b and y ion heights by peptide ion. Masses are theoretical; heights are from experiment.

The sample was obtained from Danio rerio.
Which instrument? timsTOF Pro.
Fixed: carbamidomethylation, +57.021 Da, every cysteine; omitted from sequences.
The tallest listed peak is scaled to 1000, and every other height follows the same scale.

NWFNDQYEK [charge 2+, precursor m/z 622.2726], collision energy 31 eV
276.155 95 <y2>
301.130 111 <b2>
439.219 146 <y3>
448.198 165 <b3>
562.241 54 <b4>
567.277 314 <y4>
677.268 149 <b5>
682.304 528 <y5>
796.347 1000 <y6>
805.326 33 <b6>
943.416 816 <y7>
968.390 103 <b7>
1129.495 65 <y8>

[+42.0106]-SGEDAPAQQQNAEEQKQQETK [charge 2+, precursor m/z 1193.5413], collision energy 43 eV
377.203 1000 <y3>
431.141 282 <b4>
502.178 795 <b5>
505.262 590 <y4>
889.474 692 <y7>
1054.444 615 <b10>
1218.596 231 <y10>
1588.756 692 <y13>

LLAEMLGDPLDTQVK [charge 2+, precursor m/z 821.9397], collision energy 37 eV
227.175 434 <b2>
298.213 542 <b3>
374.240 530 <y3>
427.255 843 <b4>
475.287 289 <y4>
558.296 795 <b5>
590.314 470 <y5>
671.380 1000 <b6>
800.451 952 <y7>
843.428 253 <b8>
915.478 578 <y8>
972.500 494 <y9>
1085.584 301 <y10>
1216.624 337 <y11>

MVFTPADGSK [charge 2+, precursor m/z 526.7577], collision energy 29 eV
231.116 214 <b2>
291.166 144 <y3>
378.185 156 <b3>
406.193 206 <y4>
477.230 331 <y5>
479.232 74 <b4>
574.283 1000 <y6>
576.285 109 <b5>
675.331 245 <y7>
822.399 237 <y8>
906.403 35 <b9>
921.468 167 <y9>

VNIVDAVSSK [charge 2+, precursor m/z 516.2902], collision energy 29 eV
214.119 323 <b2>
321.177 226 <y3>
327.203 258 <b3>
420.245 1000 <y4>
491.282 559 <y5>
606.309 285 <y6>
612.335 339 <b6>
705.378 349 <y7>
818.462 220 <y8>
885.468 199 <b9>
932.505 188 <y9>

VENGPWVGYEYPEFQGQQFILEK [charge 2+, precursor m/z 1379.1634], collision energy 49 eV
389.239 293 <y3>
400.183 683 <b4>
502.324 708 <y4>
649.392 1000 <y5>
683.315 549 <b6>
777.451 744 <y6>
782.383 110 <b7>
839.405 219 <b8>
905.509 110 <y7>
962.531 146 <y8>
1002.468 463 <b9>
1131.510 134 <b10>
1237.658 281 <y10>
1294.574 500 <b11>
1463.753 110 <y12>
1626.816 390 <y13>